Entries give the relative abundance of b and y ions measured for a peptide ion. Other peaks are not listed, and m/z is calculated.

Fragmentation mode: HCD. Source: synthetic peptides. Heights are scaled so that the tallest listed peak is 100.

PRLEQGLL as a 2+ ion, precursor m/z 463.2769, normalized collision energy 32
132.102 | 22.0 (y1);
245.186 | 4.0 (y2);
254.161 | 5.0 (b2);
312.677 | 4.0 (b5(2+));
341.188 | 6.0 (b6(2+));
367.245 | 1.0 (b3);
496.288 | 10.0 (b4);
624.346 | 10.0 (b5);
681.368 | 100.0 (b6);
794.452 | 27.0 (b7)

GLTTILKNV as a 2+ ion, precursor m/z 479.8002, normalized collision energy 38
118.086 | 22.0 (y1);
171.113 | 91.0 (b2);
232.129 | 41.0 (y2);
272.160 | 26.0 (b3);
360.224 | 100.0 (y3);
364.239 | 6.0 (b7(2+));
373.208 | 6.0 (b4);
473.308 | 60.0 (y4);
586.392 | 24.0 (y5);
687.440 | 10.0 (y6);
788.488 | 6.0 (y7);
841.514 | 4.0 (b8)

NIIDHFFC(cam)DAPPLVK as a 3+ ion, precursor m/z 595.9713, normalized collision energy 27
147.113 | 4.0 (y1);
228.134 | 24.0 (b2);
246.181 | 4.0 (y2);
277.189 | 7.0 (y5(2+));
341.218 | 2.0 (b3);
450.236 | 5.0 (y8(2+));
456.318 | 6.0 (y4);
553.371 | 43.0 (y5);
581.753 | 2.0 (b9(2+));
593.304 | 1.0 (b5);
624.408 | 18.0 (y6);
665.834 | 16.0 (y11(2+));
723.348 | 18.0 (y12(2+));
739.435 | 16.0 (y7);
779.890 | 100.0 (y13(2+));
836.432 | 4.0 (y14(2+));
887.441 | 3.0 (b7);
899.466 | 11.0 (y8);
1046.534 | 10.0 (y9);
1162.499 | 2.0 (b9);
1193.602 | 6.0 (y10);
1233.536 | 1.0 (b10)

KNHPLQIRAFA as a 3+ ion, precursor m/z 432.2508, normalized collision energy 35
190.606 | 5.6 (b3(2+));
237.123 | 12.2 (y2);
239.132 | 4.4 (b4(2+));
243.145 | 8.9 (b2);
295.674 | 8.9 (b5(2+));
359.703 | 3.3 (b6(2+));
380.204 | 62.2 (b3);
458.274 | 15.6 (y8(2+));
464.262 | 24.4 (y4);
477.257 | 12.2 (b4);
494.296 | 4.4 (b8(2+));
526.804 | 3.3 (y9(2+));
529.815 | 2.2 (b9(2+));
577.346 | 55.6 (y5);
583.825 | 6.7 (y10(2+));
603.349 | 2.2 (b10(2+));
705.404 | 100.0 (y6);
718.399 | 1.1 (b6);
818.488 | 26.7 (y7);
915.541 | 27.8 (y8)

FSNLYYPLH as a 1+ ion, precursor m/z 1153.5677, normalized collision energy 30
156.077 | 85.0 (y1);
269.161 | 15.0 (y2);
349.151 | 21.0 (b3);
366.214 | 100.0 (y3);
462.235 | 17.0 (b4);
529.277 | 33.0 (y4);
625.298 | 12.0 (b5);
692.340 | 8.0 (y5);
788.361 | 6.0 (b6)

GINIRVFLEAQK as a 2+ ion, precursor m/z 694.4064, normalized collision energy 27
147.113 | 68.8 (y1);
275.171 | 26.9 (y2);
285.156 | 14.0 (b3);
346.208 | 63.4 (y3);
475.251 | 21.5 (y4);
521.806 | 12.9 (b9(2+));
554.341 | 8.6 (b5);
557.324 | 20.4 (b10(2+));
588.335 | 9.7 (y5);
609.354 | 12.9 (y10(2+));
621.354 | 6.5 (b11(2+));
653.409 | 9.7 (b6);
800.478 | 26.9 (b7);
834.472 | 8.6 (y7);
913.562 | 37.6 (b8);
990.573 | 7.5 (y8);
1042.604 | 100.0 (b9);
1113.641 | 72.0 (b10);
1241.700 | 73.1 (b11)

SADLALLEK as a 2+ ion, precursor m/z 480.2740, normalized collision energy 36
147.113 | 29.3 (y1);
159.076 | 100.0 (b2);
274.103 | 78.0 (b3);
276.155 | 47.6 (y2);
387.187 | 3.7 (b4);
389.239 | 63.4 (y3);
458.225 | 2.4 (b5);
502.324 | 37.8 (y4);
573.361 | 62.2 (y5);
686.445 | 30.5 (y6);
801.472 | 50.0 (y7);
872.509 | 6.1 (y8)

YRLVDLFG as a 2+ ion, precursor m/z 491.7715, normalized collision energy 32
223.108 | 19.0 (y2);
320.172 | 2.0 (b2);
324.179 | 2.0 (b5(2+));
433.256 | 1.0 (b3);
532.324 | 3.0 (b4);
647.351 | 100.0 (b5);
760.435 | 67.0 (b6)

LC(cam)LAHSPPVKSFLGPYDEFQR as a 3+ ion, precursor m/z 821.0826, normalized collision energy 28
175.119 | 7.0 (y1);
274.122 | 25.0 (b2);
303.178 | 2.0 (y2);
387.206 | 14.0 (b3);
390.197 | 2.0 (b7(2+));
438.723 | 2.0 (b8(2+));
450.246 | 6.0 (y3);
458.243 | 5.0 (b4);
477.719 | 12.0 (y7(2+));
488.258 | 2.0 (b9(2+));
506.230 | 5.0 (y8(2+));
552.305 | 4.0 (b10(2+));
562.772 | 2.0 (y9(2+));
579.289 | 16.0 (y4);
595.302 | 15.0 (b5);
595.821 | 14.0 (b11(2+));
636.306 | 1.0 (y10(2+));
669.355 | 10.0 (b12(2+));
682.334 | 38.0 (b6);
694.315 | 8.0 (y5);
725.897 | 9.0 (b13(2+));
743.870 | 10.0 (y12(2+));
754.408 | 7.0 (b14(2+));
779.387 | 4.0 (b7);
793.404 | 2.0 (y13(2+));
841.930 | 5.0 (y14(2+));
857.379 | 4.0 (y6);
876.440 | 1.0 (b8);
890.457 | 52.0 (y15(2+));
933.973 | 16.0 (y16(2+));
941.980 | 1.0 (b17(2+));
954.432 | 49.0 (y7);
975.508 | 24.0 (b9);
1002.502 | 9.0 (y17(2+));
1011.453 | 100.0 (y8);
1038.021 | 10.0 (y18(2+));
1094.563 | 9.0 (y19(2+));
1103.603 | 5.0 (b10);
1124.537 | 30.0 (y9);
1174.578 | 2.0 (y20(2+));
1271.605 | 11.0 (y10);
1337.703 | 2.0 (b12);
1358.638 | 19.0 (y11);
1450.787 | 1.0 (b13);
1486.733 | 3.0 (y12);
1682.854 | 1.0 (y14)

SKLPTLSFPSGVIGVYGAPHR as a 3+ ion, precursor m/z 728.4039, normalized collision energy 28
175.119 | 10.0 (y1);
205.119 | 2.0 (y3(2+));
216.134 | 23.0 (b2);
269.148 | 2.0 (y5(2+));
329.218 | 25.0 (b3);
350.680 | 16.0 (y6(2+));
400.214 | 5.0 (y7(2+));
409.231 | 31.0 (y3);
426.271 | 3.0 (b4);
428.725 | 8.0 (y8(2+));
480.268 | 11.0 (y4);
485.267 | 12.0 (y9(2+));
486.282 | 2.0 (b9(2+));
527.319 | 3.0 (b5);
537.289 | 73.0 (y5);
558.308 | 4.0 (b11(2+));
563.312 | 2.0 (y11(2+));
607.843 | 11.0 (b12(2+));
640.403 | 7.0 (b6);
655.354 | 15.0 (y13(2+));
664.385 | 3.0 (b13(2+));
692.895 | 11.0 (b14(2+));
700.353 | 95.0 (y6);
727.435 | 5.0 (b7);
728.888 | 15.0 (y14(2+));
742.430 | 5.0 (b15(2+));
772.404 | 3.0 (y15(2+));
799.421 | 20.0 (y7);
828.946 | 2.0 (y16(2+));
856.442 | 100.0 (y8);
874.503 | 11.0 (b8);
879.470 | 2.0 (y17(2+));
927.997 | 25.0 (y18(2+));
969.526 | 32.0 (y9);
984.539 | 4.0 (y19(2+));
1058.588 | 2.0 (b10);
1068.595 | 2.0 (y10);
1115.609 | 14.0 (b11);
1125.616 | 4.0 (y11);
1212.648 | 4.0 (y12);
1214.678 | 30.0 (b12);
1309.701 | 16.0 (y13);
1327.762 | 5.0 (b13);
1384.783 | 7.0 (b14);
1456.770 | 2.0 (y14);
1543.802 | 2.0 (y15)

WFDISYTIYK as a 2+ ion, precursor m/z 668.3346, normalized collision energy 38
147.113 | 35.0 (y1);
310.176 | 100.0 (y2);
423.260 | 30.0 (y3);
449.182 | 20.0 (b3);
524.308 | 39.0 (y4);
687.371 | 16.0 (y5);
774.403 | 32.0 (y6);
887.487 | 14.0 (y7);
1002.514 | 28.0 (y8);
1149.583 | 12.0 (y9)

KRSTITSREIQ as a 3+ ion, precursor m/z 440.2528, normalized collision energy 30
147.076 | 61.0 (y1);
237.145 | 4.0 (b4(2+));
260.160 | 5.0 (y2);
293.687 | 11.0 (b5(2+));
344.211 | 3.0 (b6(2+));
367.196 | 7.0 (y6(2+));
465.778 | 9.0 (b8(2+));
473.283 | 14.0 (b4);
530.299 | 90.0 (b9(2+));
545.304 | 9.0 (y4);
586.367 | 12.0 (b5);
586.841 | 68.0 (b10(2+));
595.828 | 9.0 (y10(2+));
632.336 | 61.0 (y5);
733.384 | 100.0 (y6)

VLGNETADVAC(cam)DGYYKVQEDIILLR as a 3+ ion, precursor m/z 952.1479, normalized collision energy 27
175.119 | 10.8 (y1);
213.160 | 37.8 (b2);
270.181 | 10.8 (b3);
288.203 | 5.4 (y2);
384.224 | 8.1 (b4);
401.287 | 8.1 (y3);
513.267 | 13.5 (b5);
514.371 | 5.4 (y4);
613.877 | 8.1 (y10(2+));
614.314 | 2.7 (b6);
627.455 | 13.5 (y5);
685.352 | 2.7 (b7);
695.409 | 8.1 (y11(2+));
742.482 | 8.1 (y6);
800.378 | 5.4 (b8);
805.451 | 21.6 (y13(2+));
862.965 | 10.8 (y14(2+));
871.525 | 10.8 (y7);
899.447 | 2.7 (b9);
942.980 | 35.1 (y15(2+));
970.484 | 5.4 (b10);
978.498 | 83.8 (y16(2+));
999.583 | 27.0 (y8);
1028.033 | 43.2 (y17(2+));
1085.546 | 56.7 (y18(2+));
1098.652 | 24.3 (y9);
1121.065 | 64.8 (y19(2+));
1171.589 | 94.6 (y20(2+));
1226.747 | 10.8 (y10);
1236.110 | 27.0 (y21(2+));
1293.131 | 13.5 (y22(2+));
1321.642 | 100.0 (y23(2+));
1378.184 | 5.4 (y24(2+));
1389.810 | 10.8 (y11);
1609.895 | 10.8 (y13)